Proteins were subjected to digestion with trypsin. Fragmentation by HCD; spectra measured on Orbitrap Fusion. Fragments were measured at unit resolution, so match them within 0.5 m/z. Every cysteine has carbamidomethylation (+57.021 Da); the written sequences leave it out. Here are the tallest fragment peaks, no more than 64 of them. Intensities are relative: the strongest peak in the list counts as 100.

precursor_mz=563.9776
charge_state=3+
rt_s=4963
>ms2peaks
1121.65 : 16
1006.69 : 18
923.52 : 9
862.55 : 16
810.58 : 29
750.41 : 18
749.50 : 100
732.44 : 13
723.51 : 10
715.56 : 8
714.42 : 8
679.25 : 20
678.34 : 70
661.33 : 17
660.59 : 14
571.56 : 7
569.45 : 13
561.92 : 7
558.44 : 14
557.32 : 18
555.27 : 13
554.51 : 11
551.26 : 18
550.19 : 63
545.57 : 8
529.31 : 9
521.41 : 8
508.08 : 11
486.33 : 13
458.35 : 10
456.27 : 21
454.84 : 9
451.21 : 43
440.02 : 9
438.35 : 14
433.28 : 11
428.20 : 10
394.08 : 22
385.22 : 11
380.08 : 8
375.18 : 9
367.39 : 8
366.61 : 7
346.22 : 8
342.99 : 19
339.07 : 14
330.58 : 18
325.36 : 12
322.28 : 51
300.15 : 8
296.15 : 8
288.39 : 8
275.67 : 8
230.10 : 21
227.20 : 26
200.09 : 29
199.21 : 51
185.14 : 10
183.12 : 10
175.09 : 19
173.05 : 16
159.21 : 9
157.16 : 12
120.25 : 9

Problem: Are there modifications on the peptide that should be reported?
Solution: None.

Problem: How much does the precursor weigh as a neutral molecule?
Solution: 1688.911 Da. Working: subtract the proton mass 1.00728 from the m/z, then multiply by 3.

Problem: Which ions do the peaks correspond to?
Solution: y1 175.09, y2 322.28, y3 451.21, y4 550.19, y4^2+ 275.67, y5 678.34, y6 749.50, y7 862.55, y9 1006.69, y10 1121.65, b2 227.20, b4 385.22, b5 456.27, b6 569.45, y1-H2O 157.16, y3-H2O 433.28, y5-NH3 661.33, b3-H2O 296.15, b5-H2O 438.35, b10-H2O 923.52, a2 199.21, y14-H2O^2+ or b8-H2O 723.51, y14^2+ or y6-NH3 732.44, imm. F 120.25, y4 iso1 551.26, y5 iso1 679.25, y6 iso1 750.41

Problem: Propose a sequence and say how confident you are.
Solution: LLSAALDGSLAQVEFR
Conf.: high